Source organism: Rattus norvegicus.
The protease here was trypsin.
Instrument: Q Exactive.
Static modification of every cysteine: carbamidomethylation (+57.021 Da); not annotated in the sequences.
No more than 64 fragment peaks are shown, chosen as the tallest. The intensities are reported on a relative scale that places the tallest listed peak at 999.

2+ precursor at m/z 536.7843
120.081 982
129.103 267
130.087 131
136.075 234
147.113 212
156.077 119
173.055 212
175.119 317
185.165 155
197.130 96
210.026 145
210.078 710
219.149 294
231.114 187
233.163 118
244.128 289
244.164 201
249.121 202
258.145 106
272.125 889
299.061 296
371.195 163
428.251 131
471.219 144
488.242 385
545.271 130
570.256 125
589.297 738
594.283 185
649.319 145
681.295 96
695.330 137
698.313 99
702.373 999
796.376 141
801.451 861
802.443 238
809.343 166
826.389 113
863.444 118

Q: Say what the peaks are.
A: {"y6": 702.373, "b3": 272.125, "y7": 801.451, "y5": 589.297, "y4": 488.242, "y1": 175.119, "a3": 244.128, "b2": 173.055, "b4": 371.195, "y4-NH3": 471.219}

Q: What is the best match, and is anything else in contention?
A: {"DGVVITPSER": "confident"}

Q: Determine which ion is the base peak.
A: The m/z 702.373 peak is y6, meaning the last 6 residues (ITPSER), charge 1+.